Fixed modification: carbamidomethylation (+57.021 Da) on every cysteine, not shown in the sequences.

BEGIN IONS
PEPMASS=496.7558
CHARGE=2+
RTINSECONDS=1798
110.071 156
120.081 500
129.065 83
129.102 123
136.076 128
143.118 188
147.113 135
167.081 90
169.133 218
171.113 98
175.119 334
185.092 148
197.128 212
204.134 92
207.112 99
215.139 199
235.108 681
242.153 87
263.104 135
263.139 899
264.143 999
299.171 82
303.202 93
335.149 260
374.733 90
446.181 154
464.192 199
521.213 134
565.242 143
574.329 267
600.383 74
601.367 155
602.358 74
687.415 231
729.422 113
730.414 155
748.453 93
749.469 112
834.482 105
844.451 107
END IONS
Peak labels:
- 235.108: a2
- 120.081: Imm-F
- 601.367: y6
- 730.414: y7
- 263.104: b2
- 147.113: y1
- 129.102: y1-H2O
- 303.202: y3
- 204.134: y2
- 299.171: internal-GIQ
Match: DFEGIQVGK, probability 99%
Mods: none
Precursor error: -0.4 ppm
Bonds covered: 5 of 8
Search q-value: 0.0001
Neutral mass: 991.497 Da
Order not shown by the fragments: D1-F2, G4-Q6

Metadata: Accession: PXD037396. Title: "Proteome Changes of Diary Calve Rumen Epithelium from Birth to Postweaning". Sampled organism(s): Bos taurus. Digestion was done with trypsin. Acquisition: HCD on Q Exactive HF.